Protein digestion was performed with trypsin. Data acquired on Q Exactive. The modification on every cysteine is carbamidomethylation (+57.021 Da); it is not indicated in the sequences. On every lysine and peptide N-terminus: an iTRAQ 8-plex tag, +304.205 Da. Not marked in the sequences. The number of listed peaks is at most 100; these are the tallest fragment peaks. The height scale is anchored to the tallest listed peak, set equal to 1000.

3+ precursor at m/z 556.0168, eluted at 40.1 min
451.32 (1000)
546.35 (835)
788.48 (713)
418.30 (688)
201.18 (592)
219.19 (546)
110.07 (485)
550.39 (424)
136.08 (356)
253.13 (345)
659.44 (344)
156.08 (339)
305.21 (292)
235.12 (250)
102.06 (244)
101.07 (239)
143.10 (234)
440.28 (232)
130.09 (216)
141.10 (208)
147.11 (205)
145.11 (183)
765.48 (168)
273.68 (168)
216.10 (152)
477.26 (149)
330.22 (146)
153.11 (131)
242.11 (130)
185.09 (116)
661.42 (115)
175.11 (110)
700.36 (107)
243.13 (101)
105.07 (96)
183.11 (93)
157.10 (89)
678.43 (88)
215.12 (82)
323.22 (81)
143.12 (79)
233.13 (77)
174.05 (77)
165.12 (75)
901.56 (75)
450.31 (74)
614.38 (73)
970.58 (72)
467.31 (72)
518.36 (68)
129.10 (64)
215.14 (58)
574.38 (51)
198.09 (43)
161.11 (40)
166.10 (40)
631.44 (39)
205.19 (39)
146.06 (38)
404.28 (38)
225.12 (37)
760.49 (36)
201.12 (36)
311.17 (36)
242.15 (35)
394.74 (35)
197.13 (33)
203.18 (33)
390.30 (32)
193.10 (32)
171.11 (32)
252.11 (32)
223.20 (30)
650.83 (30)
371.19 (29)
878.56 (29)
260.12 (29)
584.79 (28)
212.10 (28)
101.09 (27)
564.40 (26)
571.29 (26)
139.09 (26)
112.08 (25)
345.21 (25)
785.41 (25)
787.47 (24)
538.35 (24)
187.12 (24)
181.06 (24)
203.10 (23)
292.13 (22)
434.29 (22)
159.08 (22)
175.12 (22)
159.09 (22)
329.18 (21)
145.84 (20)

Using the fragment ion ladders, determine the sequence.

The precursor is at m/z 556.0168, its charge is 3+, and its neutral mass is 1665.029 Da.

In the y series, reading runs from the C-terminus and begins at water plus a proton (19.018):
y1 451.32: +432.30 = K(+304.21)
y2 550.39: +99.07 = V
y4 765.48: +215.09 = a gap that may be N + T, or Q + S (this step gives no order)
y5 878.56: +113.08 = L/I
Subtract the last y ion from the whole peptide (MH+): 787.48 = residues not identified by this step

The b series is read from the N-terminus and starts from a proton (1.007):
b1 418.30: +417.29 = L/I with the terminal +304.21
b2 546.35: +128.05 = Q
b3 659.44: +113.09 = L/I
b4 788.48: +129.04 = E
b5 901.56: +113.08 = L/I

Together the steps give LQLEL[gap 215.09]VK, with each open stretch written as its mass. Any L could be I.

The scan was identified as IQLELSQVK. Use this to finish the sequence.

215.09 = SQ (calculated 215.091)
Whole peptide: calculated 1665.029 Da, measured 1665.029.

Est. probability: 99%
Fragment matches:
immonium Q 101.07
immonium E 102.06
intact tag 305.21
internal LSQ-H2O 311.17
internal LSQ 329.18
internal QLE 371.19
a1 390.30
b1 418.30
y1-NH3 434.29
y1 451.32
a2 518.36
b2 546.35
y2 550.39
a3 631.44
b3 659.44
y3-NH3 661.42
a4 760.49
y4 765.48
b4 788.48
y5 878.56
b5 901.56
b6-H2O 970.58